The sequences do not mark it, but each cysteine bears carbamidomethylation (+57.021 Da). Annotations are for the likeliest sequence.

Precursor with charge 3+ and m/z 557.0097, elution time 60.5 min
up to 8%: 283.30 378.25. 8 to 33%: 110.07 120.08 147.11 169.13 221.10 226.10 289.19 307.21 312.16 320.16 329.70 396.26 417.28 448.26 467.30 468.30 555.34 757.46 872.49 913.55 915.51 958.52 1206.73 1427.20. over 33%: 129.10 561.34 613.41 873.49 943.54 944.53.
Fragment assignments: {"147.11": "y1", "289.19": "y3", "417.28": "y4", "613.41": "y6", "307.21": "y6^2", "448.26": "b4", "561.34": "b5", "329.70": "b6^2", "757.46": "b7", "872.49": "b8", "943.54": "b9", "129.10": "y1-H2O", "312.16": "internal-PVD", "320.16": "internal-GYV", "396.26": "internal-PVKA"}
Likeliest peptide: KGYVLPVDAIPVKAAK (confidence 0.99)
Modifications: none
Formula: C79H133N19O20
Mass error: +5.9 ppm
Explained intensity: 62%
Bond coverage: 10 of 15
Species: Pogona vitticeps
Measured neutral mass: 1668.007 Da
Stretches of unproven order: K1-V4, P11-V12

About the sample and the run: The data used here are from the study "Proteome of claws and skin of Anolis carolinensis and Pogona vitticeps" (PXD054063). The study covers Anolis carolinensis and Pogona vitticeps. Tissue lysed in urea/thiourea/CHAPSO/DTT at 70 °C, homogenized, reduced, alkylated, SP3 bead cleanup, trypsin/LysC digestion, SPE; nano-LC Ultimate 3000 with Orbitrap Exploris 480 and FAIMS. Experimental condition: material: back skin. The protease here was trypsin. Recorded with HCD fragmentation (instrument: Orbitrap Exploris 480).